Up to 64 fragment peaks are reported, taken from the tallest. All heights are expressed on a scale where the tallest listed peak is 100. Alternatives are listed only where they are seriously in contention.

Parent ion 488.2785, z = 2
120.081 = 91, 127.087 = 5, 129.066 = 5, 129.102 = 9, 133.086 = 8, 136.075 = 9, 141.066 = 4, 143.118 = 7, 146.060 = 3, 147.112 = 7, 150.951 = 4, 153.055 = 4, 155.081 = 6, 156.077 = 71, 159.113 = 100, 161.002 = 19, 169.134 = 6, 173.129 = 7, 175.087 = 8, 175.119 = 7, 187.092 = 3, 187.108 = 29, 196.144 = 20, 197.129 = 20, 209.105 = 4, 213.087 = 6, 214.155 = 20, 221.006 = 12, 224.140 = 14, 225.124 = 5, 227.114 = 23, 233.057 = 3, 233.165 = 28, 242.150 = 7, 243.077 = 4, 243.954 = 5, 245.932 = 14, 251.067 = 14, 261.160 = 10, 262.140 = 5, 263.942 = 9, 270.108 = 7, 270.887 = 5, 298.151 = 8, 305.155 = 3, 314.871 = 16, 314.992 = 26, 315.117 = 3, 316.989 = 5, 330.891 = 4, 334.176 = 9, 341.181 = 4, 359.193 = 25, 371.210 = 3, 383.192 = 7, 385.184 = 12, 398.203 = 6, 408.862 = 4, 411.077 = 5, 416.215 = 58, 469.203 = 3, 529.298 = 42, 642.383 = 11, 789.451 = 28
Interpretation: SVFIIGPDK (near certain)
Modified residues: none | Molecular formula: C46H74N10O13 | Precursor error: -1.3 ppm | Explained intensity: 53% | Bonds covered: 7 of 8 | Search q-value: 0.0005 | Protein: Oxidoreductase (GCM10007049_26070, A0A918Q2K0) | Protein's organism: Echinicola pacifica | Observed mass: 974.542 Da | Residues the ladder does not order: S1-V2
Interpreted peaks: 147.11 y1 +K, 262.14 y2 +D, 359.19 y3 +P, 416.22 y4 +G, 529.30 y5 +I, 642.38 y6 +I, 789.45 y7 +F, 187.11 b2 +SV, 334.18 b3 +F, 129.10 y1-18, 341.18 y3-18, 398.20 y4-18, 159.11 a2, 127.09 internal GP-28, 155.08 internal GP, 213.09 internal PD, 233.17 internal FI-28, 261.16 internal FI, 270.11 internal GPD, 383.19 internal IGPD, 120.08 Imm-F

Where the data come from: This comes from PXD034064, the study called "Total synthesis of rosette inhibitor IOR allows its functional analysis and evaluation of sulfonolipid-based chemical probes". The sample was digested using trypsin.